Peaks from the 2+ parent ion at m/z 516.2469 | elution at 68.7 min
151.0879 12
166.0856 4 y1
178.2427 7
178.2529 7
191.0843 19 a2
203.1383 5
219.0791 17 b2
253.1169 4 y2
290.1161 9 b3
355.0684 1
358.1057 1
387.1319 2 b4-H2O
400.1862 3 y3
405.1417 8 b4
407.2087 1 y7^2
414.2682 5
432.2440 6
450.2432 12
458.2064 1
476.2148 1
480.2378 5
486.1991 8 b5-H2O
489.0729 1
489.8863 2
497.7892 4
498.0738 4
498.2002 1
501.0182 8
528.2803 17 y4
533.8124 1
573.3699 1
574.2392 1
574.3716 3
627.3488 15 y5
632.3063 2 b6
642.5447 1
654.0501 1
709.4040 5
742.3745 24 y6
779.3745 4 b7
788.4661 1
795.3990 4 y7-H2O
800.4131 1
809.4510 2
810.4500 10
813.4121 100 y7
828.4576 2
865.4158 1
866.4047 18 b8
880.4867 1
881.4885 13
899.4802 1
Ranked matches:
- SMADVKFSF (0.99)
Formula: C47H70N10O14S
Precursor error: -0.1 ppm
Explained intensity: 67%
Bonds covered: 7 of 8
From protein: Scaffold protein ILK (ILK, Q13418)
Species: Homo sapiens
Observed mass: 1030.479 Da

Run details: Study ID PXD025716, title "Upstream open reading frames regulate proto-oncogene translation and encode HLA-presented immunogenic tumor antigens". The biological material was derived from Homo sapiens. The sample: material: CD34-enriched hematopoietic progenitor cells from mobilized blood; clinical group: benign (no hematological malignancy); extract: HLA class I peptides (W6/32 immunoaffinity); method: nano-LC-MS/MS, Orbitrap Fusion Lumos, CID, positive. The experiment did not involve protease digestion of the sample. MS2 fragmentation method: CID.